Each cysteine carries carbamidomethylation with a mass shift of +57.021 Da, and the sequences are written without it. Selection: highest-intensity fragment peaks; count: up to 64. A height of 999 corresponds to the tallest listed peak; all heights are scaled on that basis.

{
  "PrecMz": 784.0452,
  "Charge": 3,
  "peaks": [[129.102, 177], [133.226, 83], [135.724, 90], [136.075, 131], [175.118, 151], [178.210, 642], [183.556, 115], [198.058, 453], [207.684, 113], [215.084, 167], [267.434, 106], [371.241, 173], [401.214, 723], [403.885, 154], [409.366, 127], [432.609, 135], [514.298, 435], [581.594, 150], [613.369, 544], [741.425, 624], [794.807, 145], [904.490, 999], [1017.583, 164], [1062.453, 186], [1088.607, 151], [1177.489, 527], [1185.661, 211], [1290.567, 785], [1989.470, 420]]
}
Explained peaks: 175.118 -> y1, 401.214 -> y3, 514.298 -> y4, 613.369 -> y5, 741.425 -> y6, 904.490 -> y7, 1088.607 -> y9, 1185.661 -> y10, 136.075 -> Imm-Y
Sequence: KVESDM[Oxidation]EGGDTPALYQVLPER
Confidence in the match: fairly high
Formula: C100H160N26O37S
Theoretical neutral mass: 2349.1158 Da
Error: -0.9 ppm
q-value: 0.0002
Observed mass: 2349.114 Da
Residues whose order the peaks leave open: K1-T11, A13-L14, P19-E20

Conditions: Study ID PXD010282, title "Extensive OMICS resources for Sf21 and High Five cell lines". Organisms in this study: Spodoptera frugiperda and Trichoplusia ni. Conditions of this sample: strain: High Five; material: cells; extract: tryptic peptides, high pH reversed-phase prefractionated; method: MaxQuant Andromeda peak list, HCD FTMS. enzyme=trypsin. Processing: isotope clusters collapsed and converted to charge 1; other peaks left as measured.